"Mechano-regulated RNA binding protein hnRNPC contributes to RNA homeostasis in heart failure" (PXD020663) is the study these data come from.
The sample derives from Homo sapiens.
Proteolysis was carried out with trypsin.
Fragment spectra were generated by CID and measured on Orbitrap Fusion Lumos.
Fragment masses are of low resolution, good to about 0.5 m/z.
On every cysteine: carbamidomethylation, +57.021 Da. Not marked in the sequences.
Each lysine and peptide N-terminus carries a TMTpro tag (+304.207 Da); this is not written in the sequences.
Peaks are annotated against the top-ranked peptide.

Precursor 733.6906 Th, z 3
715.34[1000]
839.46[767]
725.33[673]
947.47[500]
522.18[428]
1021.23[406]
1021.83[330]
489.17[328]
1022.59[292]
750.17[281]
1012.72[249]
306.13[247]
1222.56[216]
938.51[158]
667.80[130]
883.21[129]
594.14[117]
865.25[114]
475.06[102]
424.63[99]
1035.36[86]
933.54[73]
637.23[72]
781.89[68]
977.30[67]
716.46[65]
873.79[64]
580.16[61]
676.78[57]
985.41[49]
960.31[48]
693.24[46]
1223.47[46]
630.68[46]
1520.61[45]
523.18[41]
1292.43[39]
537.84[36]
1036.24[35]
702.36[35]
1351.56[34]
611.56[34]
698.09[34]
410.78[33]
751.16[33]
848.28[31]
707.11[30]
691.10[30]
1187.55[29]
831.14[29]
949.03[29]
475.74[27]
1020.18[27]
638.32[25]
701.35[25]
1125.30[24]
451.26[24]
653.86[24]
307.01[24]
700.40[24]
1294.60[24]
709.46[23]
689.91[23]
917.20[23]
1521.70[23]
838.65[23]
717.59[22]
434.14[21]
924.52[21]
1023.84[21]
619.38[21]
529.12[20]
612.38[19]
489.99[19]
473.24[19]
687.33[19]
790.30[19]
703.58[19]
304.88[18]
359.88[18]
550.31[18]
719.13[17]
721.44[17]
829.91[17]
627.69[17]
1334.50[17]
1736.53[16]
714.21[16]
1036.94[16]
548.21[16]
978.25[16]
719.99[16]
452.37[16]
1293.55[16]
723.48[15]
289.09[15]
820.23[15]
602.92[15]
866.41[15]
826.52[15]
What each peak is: 306.13 y2+, 522.18 y4+, 637.23 y5+, 750.17 y6+, 865.25 y7+, 1222.56 y10+, 1351.56 y11+, 434.14 b1+, 977.30 b5+, 489.17 b5++, 537.84 b6++, 1187.55 b7+, 594.14 b7++, 725.33 b9++, 781.89 b10++, 839.46 b11++, 947.47 b13++, 1012.72 b14++, 701.35 b3-H2O+, 702.36 b3-NH3+, 938.51 b13-H2O++, 883.21 b12++ or y14++, 523.18 y4+ iso1, 638.32 y5+ iso1, 751.16 y6+ iso1, 866.41 y7+ iso1, 978.25 b5+ iso1, 1223.47 y10+ iso1
Sequence: EREEEPLFDIDSEMR
Estimated probability: 99%
Theoretical neutral mass: 2198.0486 Da | Protein: Titin (TTN, Q8WZ42) | Measured neutral mass: 2198.050 Da